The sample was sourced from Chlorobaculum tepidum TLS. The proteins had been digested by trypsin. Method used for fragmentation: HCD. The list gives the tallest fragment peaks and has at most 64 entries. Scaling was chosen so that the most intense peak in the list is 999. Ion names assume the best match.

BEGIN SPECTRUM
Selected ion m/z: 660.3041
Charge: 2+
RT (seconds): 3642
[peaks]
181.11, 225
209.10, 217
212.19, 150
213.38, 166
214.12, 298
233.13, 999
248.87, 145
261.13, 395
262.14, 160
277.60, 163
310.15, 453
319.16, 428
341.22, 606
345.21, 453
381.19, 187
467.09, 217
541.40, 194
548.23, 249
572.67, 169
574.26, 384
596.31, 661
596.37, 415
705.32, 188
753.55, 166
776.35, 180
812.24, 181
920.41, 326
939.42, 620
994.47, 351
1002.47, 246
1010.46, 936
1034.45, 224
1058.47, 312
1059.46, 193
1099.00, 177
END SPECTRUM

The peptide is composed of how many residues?
12 residues in total.

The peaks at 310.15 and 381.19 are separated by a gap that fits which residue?
The gap is 71.04, which matches alanine (A), residue mass 71.04.

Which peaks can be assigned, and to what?
262.14 is y2 +DK; 319.16 is y3 +G; 705.32 is y6 +AWE; 776.35 is y7 +A; 939.42 is y8 +Y; 1010.46 is y9 +A; 574.26 is y10^2+ +H; 310.15 is b3 +TAH; 381.19 is b4 +A; 1058.47 is b10

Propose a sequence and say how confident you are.
TAHAYAAWEGDK, probability 0.99

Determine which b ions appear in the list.
b3, b4 and b10.

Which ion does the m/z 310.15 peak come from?
m/z 310.15 = b3; the first 3 residues (TAH), charge 1+.

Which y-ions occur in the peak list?
y2, y3, y6, y7, y8, y9 and y10.

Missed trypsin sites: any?
Missed sites: 0.